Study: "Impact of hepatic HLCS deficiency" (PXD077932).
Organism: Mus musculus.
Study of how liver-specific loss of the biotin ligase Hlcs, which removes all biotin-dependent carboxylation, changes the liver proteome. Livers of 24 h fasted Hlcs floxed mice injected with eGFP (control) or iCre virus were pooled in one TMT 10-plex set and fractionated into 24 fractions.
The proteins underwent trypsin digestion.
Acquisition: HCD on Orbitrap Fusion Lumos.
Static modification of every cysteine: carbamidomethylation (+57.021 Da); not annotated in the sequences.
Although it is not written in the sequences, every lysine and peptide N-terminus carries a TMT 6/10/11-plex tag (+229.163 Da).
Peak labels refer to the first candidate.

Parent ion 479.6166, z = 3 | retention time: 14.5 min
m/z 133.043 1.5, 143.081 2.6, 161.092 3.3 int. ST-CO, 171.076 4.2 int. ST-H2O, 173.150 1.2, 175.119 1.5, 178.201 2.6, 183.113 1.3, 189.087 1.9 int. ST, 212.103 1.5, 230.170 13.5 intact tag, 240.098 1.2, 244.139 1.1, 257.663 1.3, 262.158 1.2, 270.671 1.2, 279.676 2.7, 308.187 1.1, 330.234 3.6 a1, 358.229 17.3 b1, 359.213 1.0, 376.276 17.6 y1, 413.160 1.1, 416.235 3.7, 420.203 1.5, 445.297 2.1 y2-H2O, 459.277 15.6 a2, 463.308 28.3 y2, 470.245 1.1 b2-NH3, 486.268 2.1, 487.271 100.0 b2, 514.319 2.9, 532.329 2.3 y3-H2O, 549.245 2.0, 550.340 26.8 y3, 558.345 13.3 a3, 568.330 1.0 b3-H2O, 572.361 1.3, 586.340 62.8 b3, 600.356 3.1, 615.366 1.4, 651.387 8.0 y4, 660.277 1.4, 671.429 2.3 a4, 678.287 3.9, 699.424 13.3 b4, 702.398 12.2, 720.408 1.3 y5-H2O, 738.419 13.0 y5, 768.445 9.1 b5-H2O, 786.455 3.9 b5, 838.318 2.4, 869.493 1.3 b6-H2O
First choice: QEVISTSSK, 0.99
Modifications: only the fixed ones | Elemental formula: C56[13C]8H111N13[15N]2O21 | Theoretical neutral mass: 1435.8288 Da | Precursor error: -0.6 ppm | Explained intensity: 86% | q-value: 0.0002 | Species: Mus musculus | Stretches of unproven order: none